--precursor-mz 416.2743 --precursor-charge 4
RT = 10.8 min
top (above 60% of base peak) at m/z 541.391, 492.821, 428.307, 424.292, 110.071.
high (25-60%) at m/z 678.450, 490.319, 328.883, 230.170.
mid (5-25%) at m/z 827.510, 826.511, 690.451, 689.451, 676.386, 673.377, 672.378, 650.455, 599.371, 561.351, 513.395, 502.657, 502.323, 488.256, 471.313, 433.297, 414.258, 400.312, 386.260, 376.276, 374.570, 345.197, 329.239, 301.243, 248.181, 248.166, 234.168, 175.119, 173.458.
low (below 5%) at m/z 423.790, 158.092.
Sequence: [+229.1629]-VVIHHK[+229.1629]GGK[+229.1629] (very strong, 99%)
PTMs: a TMT 6/10/11-plex tag on the N-terminus, a TMT 6/10/11-plex tag on K6 and a TMT 6/10/11-plex tag on K9
Precursor mass error: -1.7 ppm
Cleavages seen: 8 of 8
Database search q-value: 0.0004
Organism: Homo sapiens
Observed mass: 1661.068 Da
Residues the ladder does not order: none
Ions assigned:
mz,ion
110.07,Imm-H
541.39,b3
424.29,y4²⁺
428.31,b2
492.82,y5²⁺
230.17,tag ion
490.32,y3
328.88,y5³⁺
678.45,b4
329.24,b1
650.46,a4
561.35,y6²⁺
376.28,y1
433.30,y2
513.40,a3
374.57,y6³⁺
301.24,a1
400.31,a2

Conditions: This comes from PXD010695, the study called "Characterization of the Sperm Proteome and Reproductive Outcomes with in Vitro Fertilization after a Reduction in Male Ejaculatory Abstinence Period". Sample source (organism): Homo sapiens. Proteins were subjected to digestion with trypsin. Setup: Orbitrap Fusion, HCD.